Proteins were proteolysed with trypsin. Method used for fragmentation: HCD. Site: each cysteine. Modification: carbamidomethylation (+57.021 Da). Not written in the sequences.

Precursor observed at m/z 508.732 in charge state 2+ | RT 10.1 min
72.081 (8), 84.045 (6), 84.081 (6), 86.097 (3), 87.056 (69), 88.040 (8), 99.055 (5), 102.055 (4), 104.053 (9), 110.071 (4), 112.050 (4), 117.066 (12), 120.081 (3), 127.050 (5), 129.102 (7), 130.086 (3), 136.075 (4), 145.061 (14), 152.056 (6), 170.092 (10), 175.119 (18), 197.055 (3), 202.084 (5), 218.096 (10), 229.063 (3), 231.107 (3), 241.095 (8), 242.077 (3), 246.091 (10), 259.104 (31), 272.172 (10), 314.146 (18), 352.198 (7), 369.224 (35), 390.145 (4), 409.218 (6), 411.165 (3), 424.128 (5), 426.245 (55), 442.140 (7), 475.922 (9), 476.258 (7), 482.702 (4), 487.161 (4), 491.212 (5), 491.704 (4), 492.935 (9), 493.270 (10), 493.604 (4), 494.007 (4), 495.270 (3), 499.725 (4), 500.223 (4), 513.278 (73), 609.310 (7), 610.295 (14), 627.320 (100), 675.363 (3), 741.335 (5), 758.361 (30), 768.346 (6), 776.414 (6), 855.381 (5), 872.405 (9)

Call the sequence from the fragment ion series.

Precursor: m/z 508.732; charge: 2+; neutral mass: 1015.449 Da.

Starting from water plus a proton (19.018), the y series reads from the C-terminus:
y1 175.119: +156.101 = R
y2 272.172: +97.053 = P
y3 369.224: +97.052 = P
y4 426.245: +57.021 = G
y5 513.278: +87.033 = S
y6 627.320: +114.042 = N
y7 758.361: +131.041 = M
y8 872.405: +114.044 = N
End of the y ladder to MH+: 144.05 = tentatively G + S, order unknown

b series read N-terminus first; origin at a proton (1.007):
b2 145.061: +144.054 = tentatively G + S, order unknown
b3 259.104: +114.043 = N
b4 390.145: +131.041 = M

Together the steps give [144.054]NMNSGPPR, with each open stretch written as its mass.

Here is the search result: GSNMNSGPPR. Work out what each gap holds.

GS accounts for the 144.054 gap (calc. 144.053).
Whole peptide: calculated 1015.451 Da, measured 1015.449.

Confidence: near certain
Peak assignments: 87.056 [immonium N], 104.053 [immonium M], 117.066 [a2], 127.050 [b2-H2O], 145.061 [b2], 175.119 [y1], 202.084 [int SN], 218.096 [int NM-CO], 231.107 [a3], 241.095 [b3-H2O], 242.077 [b3-NH3], 246.091 [int NM], 259.104 [b3], 272.172 [y2], 352.198 [y3-NH3], 369.224 [y3], 390.145 [b4], 409.218 [y4-NH3], 426.245 [y4], 487.161 [b5-NH3], 495.270 [y5-H2O], 499.725 [prec-H2O^2], 500.223 [prec-NH3^2], 513.278 [y5], 609.310 [y6-H2O], 610.295 [y6-NH3], 627.320 [y6], 741.335 [y7-NH3], 758.361 [y7], 855.381 [y8-NH3], 872.405 [y8]